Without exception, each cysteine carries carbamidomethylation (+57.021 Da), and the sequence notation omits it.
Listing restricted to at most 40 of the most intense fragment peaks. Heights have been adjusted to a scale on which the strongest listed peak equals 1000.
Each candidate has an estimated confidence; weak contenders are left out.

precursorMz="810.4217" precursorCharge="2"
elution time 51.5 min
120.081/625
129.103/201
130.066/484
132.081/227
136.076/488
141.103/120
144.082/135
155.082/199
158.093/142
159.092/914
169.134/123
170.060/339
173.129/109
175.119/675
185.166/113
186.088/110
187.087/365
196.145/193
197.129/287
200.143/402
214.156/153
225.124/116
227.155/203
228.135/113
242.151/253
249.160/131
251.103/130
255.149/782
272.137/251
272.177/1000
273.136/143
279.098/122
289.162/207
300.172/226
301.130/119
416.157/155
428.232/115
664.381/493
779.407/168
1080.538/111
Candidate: WIQLNWDYLVNR (very high)
Chemical formula: C77H110N20O19
Theoretical neutral mass: 1618.8256 Da
Explained intensity: 52%
Protein's organism: Homo sapiens
Observed mass: 1618.829 Da
Order taken from the database: W1-I2, L4-W6, Y8-V10
Peak assignments: 136.076: Imm-Y, 158.093: y(1)-17, 159.092: Imm-W, 175.119: y(1), 214.156: int. IQ-28, 228.135: int. LN, 242.151: int. IQ, 251.103: int. DY-28, 272.137: y(2)-17, 272.177: a(2), 273.136: int. NW-28, 279.098: int. DY, 289.162: y(2), 300.172: b(2), 301.130: int. NW, 416.157: int. NWD, 428.232: b(3), 664.381: y(5), 779.407: y(6)

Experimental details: Sample origin: Homo sapiens. Sample details: material: urinary exosomes. Fragmentation method: HCD.